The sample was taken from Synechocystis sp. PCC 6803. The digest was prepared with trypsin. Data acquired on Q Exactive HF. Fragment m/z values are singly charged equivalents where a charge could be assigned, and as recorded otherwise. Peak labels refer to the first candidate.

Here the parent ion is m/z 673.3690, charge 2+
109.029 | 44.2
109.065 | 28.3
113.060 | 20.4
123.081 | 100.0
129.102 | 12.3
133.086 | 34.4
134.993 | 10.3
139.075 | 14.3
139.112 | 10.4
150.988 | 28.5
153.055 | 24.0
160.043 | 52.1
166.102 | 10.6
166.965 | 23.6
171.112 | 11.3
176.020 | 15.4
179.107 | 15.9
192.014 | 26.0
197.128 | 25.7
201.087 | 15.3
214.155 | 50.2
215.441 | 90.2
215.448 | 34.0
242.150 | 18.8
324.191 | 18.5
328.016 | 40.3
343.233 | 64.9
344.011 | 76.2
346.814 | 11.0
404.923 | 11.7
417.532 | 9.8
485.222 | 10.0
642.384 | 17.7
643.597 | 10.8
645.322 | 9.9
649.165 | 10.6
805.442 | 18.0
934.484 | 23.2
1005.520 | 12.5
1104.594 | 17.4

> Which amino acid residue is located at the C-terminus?
Lysine [K].

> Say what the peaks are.
129.10: y1-H2O | 214.16: a2 | 242.15: b2 | 324.19: b3-NH3 | 343.23: y3 | 642.38: y6 | 805.44: y7 | 934.48: y8 | 1005.52: y9 | 1104.59: y10

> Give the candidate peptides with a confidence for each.
QIVAEYAEVPVK
Certainty: 99%
Runners-up: none